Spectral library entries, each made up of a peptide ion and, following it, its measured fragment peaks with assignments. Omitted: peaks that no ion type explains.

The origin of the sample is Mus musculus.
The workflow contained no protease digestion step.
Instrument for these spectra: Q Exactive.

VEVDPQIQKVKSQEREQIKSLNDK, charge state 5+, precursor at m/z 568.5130
101.071/17 = imm. Q
102.055/27 = imm. E
129.102/100 = y1-H2O
147.112/16 = y1
187.107/49 = internal-VD-CO
201.123/119 = a2
215.102/21 = internal-VD
226.118/33 = internal-PQ
229.118/77 = b2
576.299/16 = y5
1574.809/50 = y13
1702.906/27 = y14
1801.969/18 = y15
1930.064/17 = y16
2171.203/107 = y18
2281.241/63 = y19-H2O
2299.262/53 = y19
2378.288/67 = y20-H2O
2396.313/1000 = y20
2493.315/19 = y21-H2O
2511.339/188 = y21
2610.396/75 = y22
2721.447/117 = y23-H2O
Match confidence: very high

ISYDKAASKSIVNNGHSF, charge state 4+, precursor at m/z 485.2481
110.071/1000 = imm. H
120.080/494 = imm. F
136.075/557 = imm. Y
166.086/148 = y1
173.128/326 = a2
201.122/250 = b2
253.117/99 = y2
390.172/70 = y3
675.273/91 = y6
774.343/114 = y7
1051.541/76 = b10
1331.655/107 = y13
1574.781/82 = y15
1824.868/286 = y17
Match confidence: very high

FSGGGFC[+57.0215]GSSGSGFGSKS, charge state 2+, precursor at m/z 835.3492
120.081/1000 = imm. F
133.043/92 = imm. C(cam)
145.060/44 = internal-SG
207.112/256 = a2
216.134/143 = y2-H2O
217.097/91 = b2-H2O
234.144/154 = y2
235.107/148 = b2
255.145/64 = internal-GSK-H2O
259.104/81 = internal-SGGG
273.156/54 = internal-GSK
274.118/150 = b3-H2O
292.127/48 = b3
319.140/77 = internal-GGGF
321.181/82 = y3
349.150/104 = b4
378.201/353 = y4
388.161/169 = b5-H2O
406.171/165 = b5
535.228/117 = b6-H2O
553.240/83 = b6
582.287/221 = y6
669.319/145 = y7
695.253/58 = b7-H2O
708.330/49 = y8-H2O
726.341/293 = y8
795.359/63 = y9-H2O
813.371/343 = y9
900.401/236 = y10
939.417/79 = y11-H2O
957.425/850 = y11
1099.441/178 = y12-H2O
1117.457/887 = y12
1264.525/254 = y13
1321.536/167 = y14
1378.573/73 = y15
1417.576/74 = y16-H2O
1435.590/307 = y16
1522.614/125 = y17
Match confidence: very high